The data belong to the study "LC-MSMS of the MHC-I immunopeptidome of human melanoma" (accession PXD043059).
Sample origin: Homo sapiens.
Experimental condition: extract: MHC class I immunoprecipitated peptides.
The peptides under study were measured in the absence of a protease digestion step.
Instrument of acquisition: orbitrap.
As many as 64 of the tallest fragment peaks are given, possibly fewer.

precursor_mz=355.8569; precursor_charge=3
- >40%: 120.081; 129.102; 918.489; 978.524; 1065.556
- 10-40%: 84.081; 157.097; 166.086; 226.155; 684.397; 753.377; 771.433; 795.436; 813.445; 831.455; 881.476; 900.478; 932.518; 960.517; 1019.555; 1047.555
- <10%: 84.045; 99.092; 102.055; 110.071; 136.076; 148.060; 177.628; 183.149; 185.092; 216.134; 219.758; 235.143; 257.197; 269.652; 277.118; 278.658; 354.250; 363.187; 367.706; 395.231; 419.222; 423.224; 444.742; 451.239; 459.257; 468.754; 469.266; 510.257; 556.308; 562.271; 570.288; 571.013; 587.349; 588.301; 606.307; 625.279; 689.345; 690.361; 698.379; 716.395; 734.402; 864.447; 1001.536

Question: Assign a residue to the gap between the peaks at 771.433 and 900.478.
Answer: Subtraction gives 129.045, which matches the residue mass of glutamate (E) (129.043).

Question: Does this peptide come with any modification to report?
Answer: No modification to report.

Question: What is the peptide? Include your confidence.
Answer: SPKKDSKEF
How sure: 99%

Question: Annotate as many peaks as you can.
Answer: Imm-E-H2O = 84.045, Imm-K-NH3 = 84.081, Imm-E = 102.055, Imm-F = 120.081, b3(2+) = 157.097, y1 = 166.086, b2 = 185.092, SK internal = 216.134, PK internal = 226.155, KK internal = 257.197, b5-H2O(2+) = 269.652, y2-H2O = 277.118, b5(2+) = 278.658, PKK internal = 354.250, y3 = 423.224, KKDS internal = 459.257, y4 = 510.257, b5 = 556.308, y5 = 625.279, y6 = 753.377, b7 = 771.433, y7-NH3 = 864.447, y7 = 881.476, b8 = 900.478, y8-H2O = 960.517, y8 = 978.524, p = 1065.556